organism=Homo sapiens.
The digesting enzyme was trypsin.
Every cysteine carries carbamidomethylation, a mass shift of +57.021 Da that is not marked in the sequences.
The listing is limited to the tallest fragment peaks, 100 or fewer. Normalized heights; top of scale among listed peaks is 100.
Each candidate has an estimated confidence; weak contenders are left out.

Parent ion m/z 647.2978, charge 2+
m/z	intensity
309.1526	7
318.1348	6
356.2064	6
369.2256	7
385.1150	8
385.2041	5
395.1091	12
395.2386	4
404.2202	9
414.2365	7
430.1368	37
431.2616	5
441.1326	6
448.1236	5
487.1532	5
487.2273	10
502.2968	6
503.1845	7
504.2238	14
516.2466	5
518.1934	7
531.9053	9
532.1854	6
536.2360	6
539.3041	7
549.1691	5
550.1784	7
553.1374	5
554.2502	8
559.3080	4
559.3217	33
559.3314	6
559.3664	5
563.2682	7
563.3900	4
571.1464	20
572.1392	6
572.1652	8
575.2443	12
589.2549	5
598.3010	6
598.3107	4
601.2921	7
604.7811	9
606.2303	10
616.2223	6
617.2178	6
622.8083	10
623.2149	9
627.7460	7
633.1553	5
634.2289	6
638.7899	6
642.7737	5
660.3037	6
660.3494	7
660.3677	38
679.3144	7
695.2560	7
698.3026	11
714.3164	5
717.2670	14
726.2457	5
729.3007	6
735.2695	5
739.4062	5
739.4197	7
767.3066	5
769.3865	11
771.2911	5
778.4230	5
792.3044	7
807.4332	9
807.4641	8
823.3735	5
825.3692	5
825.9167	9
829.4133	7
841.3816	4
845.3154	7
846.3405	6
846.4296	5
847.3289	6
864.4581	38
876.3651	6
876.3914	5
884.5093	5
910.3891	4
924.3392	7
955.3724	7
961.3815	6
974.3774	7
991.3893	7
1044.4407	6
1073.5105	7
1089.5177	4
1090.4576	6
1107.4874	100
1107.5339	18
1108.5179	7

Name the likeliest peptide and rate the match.
SVY[Phospho]GFTGAQVGK
Chance of being right: 99%

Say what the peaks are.
y8(2+) = 404.2202, y4-17 = 414.2365, b3 = 430.1368, y4 = 431.2616, Y[Phospho]GF internal = 448.1236, b4 = 487.1532, y5 = 502.2968, y10(2+) = 554.2502, y6 = 559.3217, precursor-98(2+) = 598.3107, a5 = 606.2303, b5-18 = 616.2223, b5 = 634.2289, precursor-17(2+) = 638.7899, y7 = 660.3677, b6-18 = 717.2670, b6 = 735.2695, b7 = 792.3044, y8 = 807.4332, b8-18 = 845.3154, y9 = 864.4581, b9-17 = 974.3774, b9 = 991.3893, b10 = 1090.4576, y10 = 1107.4874

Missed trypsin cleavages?
No, none.

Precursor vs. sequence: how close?
Error +0.6 ppm vs. calculated m/z 647.2974.

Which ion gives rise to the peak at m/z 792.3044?
The peak at m/z 792.3044 is assigned to b7, which represents the first 7 residues (SVYGFTG), charge 1+.

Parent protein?
DNA polymerase delta catalytic subunit (POLD1, P28340), residues 699 to 710.